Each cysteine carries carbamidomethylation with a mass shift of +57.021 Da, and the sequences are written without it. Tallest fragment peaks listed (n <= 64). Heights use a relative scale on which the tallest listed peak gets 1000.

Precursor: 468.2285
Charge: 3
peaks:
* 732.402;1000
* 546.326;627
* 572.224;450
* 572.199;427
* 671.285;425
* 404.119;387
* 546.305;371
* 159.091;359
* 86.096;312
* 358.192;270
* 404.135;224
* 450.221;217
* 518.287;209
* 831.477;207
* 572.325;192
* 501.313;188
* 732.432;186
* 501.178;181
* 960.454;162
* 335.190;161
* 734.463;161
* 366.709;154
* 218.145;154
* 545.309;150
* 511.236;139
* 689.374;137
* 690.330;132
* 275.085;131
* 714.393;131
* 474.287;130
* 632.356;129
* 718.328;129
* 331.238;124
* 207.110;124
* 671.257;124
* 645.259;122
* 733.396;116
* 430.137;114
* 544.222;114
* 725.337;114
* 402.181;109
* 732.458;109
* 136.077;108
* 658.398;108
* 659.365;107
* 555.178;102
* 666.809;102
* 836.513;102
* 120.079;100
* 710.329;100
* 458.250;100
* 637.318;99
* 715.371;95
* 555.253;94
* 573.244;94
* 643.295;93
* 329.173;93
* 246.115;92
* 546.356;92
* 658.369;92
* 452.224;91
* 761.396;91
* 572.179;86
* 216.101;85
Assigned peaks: y3+ 331.238; y5+ 546.326; y6+ 732.402; y6++ 366.709; y7+ 831.477; b2+ 275.085; b3+ 404.119; b4+ 501.178; b5+ 572.224; b6+ 671.285; y6-H2O+ 714.393; y6-NH3+ 715.371; y6-NH3++ 358.192; b5-NH3+ 555.178; a5+ 544.222; a6+ 643.295; int SQ 216.101; int WSQ 402.181; imm. L/I 86.096; imm. W 159.091
Ranking:
1. CNEPAVWSQLAK (prob. 99%)
Calculated mass: 1401.6711 Da
Matched intensity: 46%
Bonds covered: 7 of 11
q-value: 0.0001
Stretches of unproven order: C1-N2, S8-Q9, L10-K12

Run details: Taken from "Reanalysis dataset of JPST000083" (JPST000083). Derived from Homo sapiens. Recorded for this sample: strain: 414C2 induced pluripotent stem cell line; material: cells. The peptides come from proteins digested with trypsin. Analysis was carried out on TripleTOF 5600.